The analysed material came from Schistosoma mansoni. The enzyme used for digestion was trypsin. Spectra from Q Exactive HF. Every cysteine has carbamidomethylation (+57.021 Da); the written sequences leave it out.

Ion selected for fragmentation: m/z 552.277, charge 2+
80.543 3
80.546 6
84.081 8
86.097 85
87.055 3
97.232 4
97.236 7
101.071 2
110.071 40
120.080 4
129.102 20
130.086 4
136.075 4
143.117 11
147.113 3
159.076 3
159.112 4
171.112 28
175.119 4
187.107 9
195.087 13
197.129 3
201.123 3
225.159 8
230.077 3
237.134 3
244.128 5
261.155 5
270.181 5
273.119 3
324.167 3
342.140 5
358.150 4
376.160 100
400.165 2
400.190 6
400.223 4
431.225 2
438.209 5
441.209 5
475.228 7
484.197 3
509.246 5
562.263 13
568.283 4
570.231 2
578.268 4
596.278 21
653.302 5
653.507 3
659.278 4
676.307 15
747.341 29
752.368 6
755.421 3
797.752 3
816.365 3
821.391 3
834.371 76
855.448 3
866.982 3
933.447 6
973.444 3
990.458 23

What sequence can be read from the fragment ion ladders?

Since the precursor at m/z 552.277 has charge 2+, its neutral mass is 1102.539 Da.

The y series goes from the C-terminus, and its starting value is water plus a proton (19.018):
y(n) 376.160: +357.142 = a gap, left open
y(n) 475.228: +99.068 = V
y(n) 562.263: +87.035 = S
y(n) 676.307: +114.044 = N
y(n) 747.341: +71.034 = A
y(n) 834.371: +87.030 = S
y(n) 933.447: +99.076 = V
y(n) 990.458: +57.011 = G
Gap from the last y ion to MH+: 113.09 = L/I

From the N-terminus, the b series, with one proton (1.007) as its origin:
b2 171.112: +170.105 = a mass that would fit A + V, or G + L/I
b3 270.181: +99.069 = V

Putting the steps together: LGVSANSV{357.142}. This is not a full sequence. I and L are not distinguished.

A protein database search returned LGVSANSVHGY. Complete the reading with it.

- HGY: calculated 357.144, observed 357.142
The whole peptide comes to 1102.541 Da, against 1102.539 measured.

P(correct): 99%
Identified fragments:
- y_3, 376.160
- y_4, 475.228
- y_5, 562.263
- y_6, 676.307
- y_7, 747.341
- y_8, 834.371
- y_9, 933.447
- y_10, 990.458
- b_2, 171.112
- b_3, 270.181
- y_3-H2O, 358.150
- y_6-NH3, 659.278
- y_8-H2O, 816.365
- y_10-NH3, 973.444
- a_2, 143.117
- internal SA, 159.076
- internal VS-CO, 159.112
- internal VS, 187.107
- internal HG, 195.087
- internal VH, 237.134
- internal GVS, 244.128
- internal SAN, 273.119
- internal SVH, 324.167
- internal NSVH, 438.209
- immonium L/I, 86.097
- immonium N, 87.055
- immonium H, 110.071
- immonium Y, 136.075